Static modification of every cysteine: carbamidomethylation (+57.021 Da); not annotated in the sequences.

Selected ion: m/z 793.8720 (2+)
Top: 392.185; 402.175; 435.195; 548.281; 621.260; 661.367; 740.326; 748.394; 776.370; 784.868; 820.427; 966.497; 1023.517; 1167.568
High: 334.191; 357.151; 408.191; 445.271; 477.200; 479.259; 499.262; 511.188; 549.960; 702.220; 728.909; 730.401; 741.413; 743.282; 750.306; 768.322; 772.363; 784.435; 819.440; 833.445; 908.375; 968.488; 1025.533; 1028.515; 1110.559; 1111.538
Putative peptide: FGGGTGSGFASLLMER - 99%
PTMs: none
Molecular formula: C69H107N19O22S
Calculated monoisotopic mass: 1585.7559 Da
Precursor mass error: -16.6 ppm
Observed mass: 1585.729 Da
Stretches of unproven order: F1-T5, M14-R16
Explained peaks:
| m/z | ion |
|---|---|
| 435.195 | y3 |
| 548.281 | y4 |
| 661.367 | y5 |
| 748.394 | y6 |
| 819.440 | y7 |
| 966.497 | y8 |
| 1023.517 | y9 |
| 1110.559 | y10 |
| 1167.568 | y11 |
| 477.200 | b6 |
| 621.260 | b8 |
| 768.322 | b9 |
| 402.175 | b5-H2O |
| 750.306 | b9-H2O |
| 908.375 | b11-H2O |
| 740.326 | a9 |
| 784.868 | precursor-H2O++ |

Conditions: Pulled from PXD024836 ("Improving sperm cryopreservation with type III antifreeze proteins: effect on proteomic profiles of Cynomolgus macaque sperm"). Digestion of the proteins employed trypsin. Instrument = timsTOF Pro.